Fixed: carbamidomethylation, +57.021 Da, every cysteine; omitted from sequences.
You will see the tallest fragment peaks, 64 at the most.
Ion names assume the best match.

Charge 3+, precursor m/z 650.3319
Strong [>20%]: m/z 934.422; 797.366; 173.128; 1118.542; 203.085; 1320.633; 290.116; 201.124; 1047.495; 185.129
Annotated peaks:
m/z 934.422: y8
m/z 797.366: y7
m/z 173.128: a2
m/z 1118.542: y10
m/z 203.085: int(MA)
m/z 1320.633: y12
m/z 290.116: int(SMA)
m/z 201.124: b2
m/z 1047.495: y9
m/z 185.129: int(AL)
Leading candidate: ISMALLAMAIHSMGFEAR
Probability: 90%
Formula: C85H141N23O23S3
Monoisotopic mass: 1947.9733 Da
Mass error: +0.3 ppm
Share of listed intensity explained: 100%
Cleavages seen: 6 of 17
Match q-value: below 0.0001
Neutral mass: 1947.974 Da
Order not fixed by the main ion series: I1-S2, M3-L6, A7-M8, S12-R18

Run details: Origin (species): Microbacterium sp. Conditions of this sample: strain: HG3. Proteolysis: trypsin. The instrument was Q Exactive HF.